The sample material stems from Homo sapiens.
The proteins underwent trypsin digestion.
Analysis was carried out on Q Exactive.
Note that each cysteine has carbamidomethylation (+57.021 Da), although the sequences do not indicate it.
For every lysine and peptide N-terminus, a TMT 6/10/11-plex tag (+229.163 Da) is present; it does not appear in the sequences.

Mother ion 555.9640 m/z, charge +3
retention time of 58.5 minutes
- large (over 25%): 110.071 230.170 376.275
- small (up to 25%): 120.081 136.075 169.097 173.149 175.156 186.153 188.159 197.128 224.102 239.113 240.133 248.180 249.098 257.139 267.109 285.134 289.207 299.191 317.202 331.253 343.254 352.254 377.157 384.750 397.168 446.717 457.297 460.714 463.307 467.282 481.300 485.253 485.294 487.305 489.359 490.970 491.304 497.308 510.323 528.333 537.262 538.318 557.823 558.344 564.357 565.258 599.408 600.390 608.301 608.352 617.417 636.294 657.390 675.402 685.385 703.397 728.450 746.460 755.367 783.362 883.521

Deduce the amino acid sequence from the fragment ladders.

The uncharged mass of the precursor at m/z 555.9640 (3+) is 1664.870 Da.

Here is the y series, read from the C-terminus and starting from water plus a proton (19.018):
y1 376.275: +357.257 = K(+229.16)
y2 489.359: +113.084 = L/I
y3 617.417: +128.058 = Q
y4 746.460: +129.043 = E
y5 883.521: +137.061 = H
The last y ion falls 782.36 short of MH+, which corresponds to residues not identified by this step

b series, read from the N-terminus, starting from a proton (1.007):
b1 397.168: +396.161 = S(+79.97) with the terminal +229.16
b3 565.258: +168.090 = perhaps A + P (order unknown)
b4 636.294: +71.036 = A
b5 783.362: +147.068 = F

The steps fix S(ph)<168.090>AFHEQLK, where a mass stands for residues that they leave open. L is written for L/I.

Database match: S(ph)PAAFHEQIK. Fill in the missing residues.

PA weighs 168.090, for the gap of 168.090.
Whole peptide: calculated 1664.869 Da, measured 1664.870.

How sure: firm
Explained peaks: 110.07: immonium H, 120.08: immonium F, 169.10: internal PA, 230.17: intact tag, 239.11: internal HE-CO, 240.13: internal PAA, 249.10: internal HE-H2O, 257.14: internal FH-CO, 267.11: internal HE, 285.13: internal FH, 376.28: y1, 397.17: b1, 460.71: b6++, 467.28: b3-H3PO4, 489.36: y2, 537.26: a3, 538.32: b4-H3PO4, 565.26: b3, 599.41: y3-H2O, 600.39: y3-NH3, 608.30: a4, 617.42: y3, 636.29: b4, 685.39: b5-H3PO4, 728.45: y4-H2O, 746.46: y4, 755.37: a5, 783.36: b5, 883.52: y5